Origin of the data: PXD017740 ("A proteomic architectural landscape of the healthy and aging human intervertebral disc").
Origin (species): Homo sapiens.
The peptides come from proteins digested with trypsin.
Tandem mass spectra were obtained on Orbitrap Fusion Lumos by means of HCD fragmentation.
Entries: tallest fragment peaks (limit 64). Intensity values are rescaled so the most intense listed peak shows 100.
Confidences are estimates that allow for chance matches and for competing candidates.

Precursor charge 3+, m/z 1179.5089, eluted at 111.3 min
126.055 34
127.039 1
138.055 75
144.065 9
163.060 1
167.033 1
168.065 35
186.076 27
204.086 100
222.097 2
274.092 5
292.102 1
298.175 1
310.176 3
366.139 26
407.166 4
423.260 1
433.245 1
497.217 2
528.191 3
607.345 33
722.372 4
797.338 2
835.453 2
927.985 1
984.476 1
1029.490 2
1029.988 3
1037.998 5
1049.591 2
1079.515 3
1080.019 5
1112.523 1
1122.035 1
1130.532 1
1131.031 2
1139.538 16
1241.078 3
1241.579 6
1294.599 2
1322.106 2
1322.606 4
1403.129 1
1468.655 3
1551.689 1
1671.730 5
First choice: YFWYHNDTLLDPSLYK plus an N-glycan near 1461 Da; its composition is open, taking the precursor as the M+1 isotope peak
P(correct): 90%
Alternatives: -
Observed mass: 3535.505 Da
Marked peaks: [(138.055, "ox HexNAc fragment"), (144.065, "ox HexNAc fragment"), (168.065, "ox HexNAc-2H2O"), (186.076, "ox HexNAc-H2O"), (204.086, "ox HexNAc"), (298.175, "internal PSL"), (310.176, "y2"), (366.139, "ox HexHexNAc"), (423.260, "y3"), (497.217, "b3"), (528.191, "ox Hex2HexNAc"), (607.345, "y5"), (722.372, "y6"), (797.338, "b5"), (835.453, "y7"), (1037.998, "Y0^2+"), (1049.591, "y9"), (1139.538, "Y1^2+"), (1241.078, "Y2^2+"), (1241.579, "Y2^2+ 13C"), (1322.106, "Y3^2+"), (1322.606, "Y3^2+ 13C"), (1403.129, "Y4^2+"), (1468.655, "b11")]